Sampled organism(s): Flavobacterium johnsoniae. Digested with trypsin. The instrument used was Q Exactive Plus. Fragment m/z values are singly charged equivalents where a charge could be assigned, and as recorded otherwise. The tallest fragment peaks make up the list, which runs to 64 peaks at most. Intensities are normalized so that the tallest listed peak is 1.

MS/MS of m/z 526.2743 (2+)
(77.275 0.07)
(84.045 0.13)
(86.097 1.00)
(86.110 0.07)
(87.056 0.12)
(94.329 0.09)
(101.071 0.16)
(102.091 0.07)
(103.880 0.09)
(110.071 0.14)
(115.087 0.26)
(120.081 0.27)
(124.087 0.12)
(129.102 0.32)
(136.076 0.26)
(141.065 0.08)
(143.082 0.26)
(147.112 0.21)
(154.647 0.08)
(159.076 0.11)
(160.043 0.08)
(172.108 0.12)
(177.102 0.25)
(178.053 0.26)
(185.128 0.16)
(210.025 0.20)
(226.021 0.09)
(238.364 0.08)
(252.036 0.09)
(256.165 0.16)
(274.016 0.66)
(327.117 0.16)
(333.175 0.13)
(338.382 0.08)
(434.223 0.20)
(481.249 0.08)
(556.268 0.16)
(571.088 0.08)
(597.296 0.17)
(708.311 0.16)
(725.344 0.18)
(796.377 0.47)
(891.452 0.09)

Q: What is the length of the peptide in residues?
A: 9 residues long.

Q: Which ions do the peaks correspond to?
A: 84.05 -> imm Q-17, 86.10 -> imm L/I, 101.07 -> imm Q, 115.09 -> a2, 129.10 -> y1-18, 136.08 -> imm Y, 143.08 -> b2, 147.11 -> y1, 185.13 -> int(AL), 256.17 -> b3, 333.18 -> y2, 434.22 -> y3, 708.31 -> y5-17, 725.34 -> y5, 796.38 -> y6, 891.45 -> y7-18

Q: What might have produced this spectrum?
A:
- AALAQYTE(cam)K | fairly confident

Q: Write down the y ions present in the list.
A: y1, y2, y3, y5 and y6.

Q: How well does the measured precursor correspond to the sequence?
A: Calculated m/z 526.2746 implies an error of -0.5 ppm.